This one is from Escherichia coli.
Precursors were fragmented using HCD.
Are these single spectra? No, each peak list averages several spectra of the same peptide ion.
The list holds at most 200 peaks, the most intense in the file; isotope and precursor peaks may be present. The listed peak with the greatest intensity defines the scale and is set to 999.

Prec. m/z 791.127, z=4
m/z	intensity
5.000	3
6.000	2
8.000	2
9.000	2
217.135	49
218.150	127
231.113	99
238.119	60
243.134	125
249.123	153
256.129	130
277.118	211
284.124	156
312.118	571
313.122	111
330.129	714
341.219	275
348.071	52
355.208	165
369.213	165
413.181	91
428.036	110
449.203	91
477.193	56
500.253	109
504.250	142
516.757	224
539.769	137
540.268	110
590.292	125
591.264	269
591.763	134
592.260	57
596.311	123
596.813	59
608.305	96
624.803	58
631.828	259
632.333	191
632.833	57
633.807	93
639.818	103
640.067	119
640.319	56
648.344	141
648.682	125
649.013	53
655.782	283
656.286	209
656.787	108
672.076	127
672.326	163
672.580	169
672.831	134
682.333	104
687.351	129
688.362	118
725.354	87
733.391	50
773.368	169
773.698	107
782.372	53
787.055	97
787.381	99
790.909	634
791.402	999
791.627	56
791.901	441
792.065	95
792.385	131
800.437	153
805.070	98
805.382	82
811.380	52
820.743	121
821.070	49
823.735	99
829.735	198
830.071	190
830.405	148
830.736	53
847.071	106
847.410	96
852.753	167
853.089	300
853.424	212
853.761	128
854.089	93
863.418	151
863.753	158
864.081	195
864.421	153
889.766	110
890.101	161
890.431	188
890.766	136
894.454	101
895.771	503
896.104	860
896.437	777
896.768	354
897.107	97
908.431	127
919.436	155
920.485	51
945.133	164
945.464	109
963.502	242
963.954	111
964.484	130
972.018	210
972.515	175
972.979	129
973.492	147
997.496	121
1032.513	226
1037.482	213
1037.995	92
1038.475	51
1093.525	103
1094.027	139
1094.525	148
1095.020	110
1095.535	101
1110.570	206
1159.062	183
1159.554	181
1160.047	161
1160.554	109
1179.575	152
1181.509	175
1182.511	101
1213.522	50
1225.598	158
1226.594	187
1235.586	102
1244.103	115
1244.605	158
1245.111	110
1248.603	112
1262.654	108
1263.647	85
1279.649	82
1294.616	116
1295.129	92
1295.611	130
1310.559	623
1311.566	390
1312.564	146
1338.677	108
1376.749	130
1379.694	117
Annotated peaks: 218.15 = y2 +AK, 355.21 = y3 +H, 1213.52 = y8, 1310.56 = y9 +P, 655.78 = y9 2+, 908.43 = y14 2+, 1093.53 = y17 2+ +LEQ, 1159.06 = y18 2+ +M, 1244.10 = y20 2+ +GI, 829.74 = y20 3+, 1294.62 = y21 2+ +T, 863.42 = y21 3+, 895.77 = y22 3+ +P, 330.13 = b3 +EAE, 477.19 = b4 +F, 963.95 = y15-NH3 2+, 1235.59 = y20-NH3 2+, 312.12 = b3-H2O, 449.20 = a4, 238.12 = PTG-H2O internal, 256.13 = PTG internal, 369.21 = PTGI internal, 500.25 = PTGIM internal, 313.12 = b3-H2O isotope, 656.29 = y9 2+ isotope, 656.79 = y9 2+ 2nd isotope, 830.07 = y20 3+ isotope, 830.41 = y20 3+ 2nd isotope, 830.74 = y20 3+ 3rd isotope, 863.75 = y21 3+ isotope, 864.08 = y21 3+ 2nd isotope, 864.42 = y21 3+ 3rd isotope, 896.10 = y22 3+ isotope, 896.44 = y22 3+ 2nd isotope, 896.77 = y22 3+ 3rd isotope, 1094.03 = y17 2+ isotope, 1094.53 = y17 2+ 2nd isotope, 1095.02 = y17 2+ 3rd isotope, 1159.55 = y18 2+ isotope, 1160.05 = y18 2+ 2nd isotope, 1160.55 = y18 2+ 3rd isotope, 1244.61 = y20 2+ isotope, 1245.11 = y20 2+ 2nd isotope, 1295.13 = y21 2+ isotope, 1295.61 = y21 2+ 2nd isotope, 1311.57 = y9 isotope, 1312.56 = y9 2nd isotope
Top candidate: EAEFPTGIMLEQHAIAIPHC[+305.0682]EAIHAK
Est. probability: 0.90
PTMs: glutathionylation on C20
Share of listed intensity explained: 41%
Protein: PTS system galactitol-specific EIIA component (gatA, P69828)
Position in protein: 44-69
Organism: Escherichia coli
Residues whose order the peaks leave open: E1-E3, G7-I8, L10-Q12, H13-I17, H19-I23, A25-K26